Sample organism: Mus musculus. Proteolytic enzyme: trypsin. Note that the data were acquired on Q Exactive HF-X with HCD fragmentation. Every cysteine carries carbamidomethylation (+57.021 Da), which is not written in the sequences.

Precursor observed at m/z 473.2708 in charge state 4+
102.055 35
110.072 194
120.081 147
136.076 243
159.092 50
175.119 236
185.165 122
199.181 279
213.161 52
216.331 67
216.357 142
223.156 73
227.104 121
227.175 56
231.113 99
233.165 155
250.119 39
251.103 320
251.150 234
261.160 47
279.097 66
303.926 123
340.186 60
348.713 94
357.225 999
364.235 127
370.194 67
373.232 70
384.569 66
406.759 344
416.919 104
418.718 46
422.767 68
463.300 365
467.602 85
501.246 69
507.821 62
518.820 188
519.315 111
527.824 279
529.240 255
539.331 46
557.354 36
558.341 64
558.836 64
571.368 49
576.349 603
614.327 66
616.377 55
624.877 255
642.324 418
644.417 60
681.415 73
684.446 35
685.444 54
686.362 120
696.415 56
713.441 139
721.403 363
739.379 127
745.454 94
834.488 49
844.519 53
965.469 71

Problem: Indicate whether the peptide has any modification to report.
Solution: No, nothing to report.

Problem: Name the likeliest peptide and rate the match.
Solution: DYLHLPPEIVPATLRR - almost certain

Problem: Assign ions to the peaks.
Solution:
- imm. E, 102.06
- imm. H, 110.07
- imm. Y, 136.08
- y1, 175.12
- internal IV-CO, 185.17
- internal IV, 213.16
- internal LH-CO, 223.16
- internal PE, 227.10
- a2, 251.10
- internal LH, 251.15
- b2, 279.10
- internal PEI, 340.19
- y6-NH3++, 348.71
- y6++, 357.23
- internal LHL, 364.24
- b6++, 370.19
- y10+++, 384.57
- y7++, 406.76
- y11+++, 416.92
- b7++, 418.72
- y8++, 463.30
- a4, 501.25
- y9-H2O++, 518.82
- y9-NH3++, 519.32
- y9++, 527.82
- b4, 529.24
- internal PATLR, 539.33
- y10++, 576.35
- a5, 614.33
- y11++, 624.88
- b5, 642.32
- y12++, 681.42
- y6-NH3, 696.42
- y6, 713.44
- b6, 739.38
- b8, 965.47

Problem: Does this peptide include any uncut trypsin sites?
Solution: The chain stayed uncut after R15, which makes 1.

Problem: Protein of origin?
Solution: Small ribosomal subunit protein eS10 (Rps10, P63325), residues 81 to 96; the same sequence is also encoded elsewhere (other genes: 1).

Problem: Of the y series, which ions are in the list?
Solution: y1, y6, y7, y8, y9, y10, y11 and y12.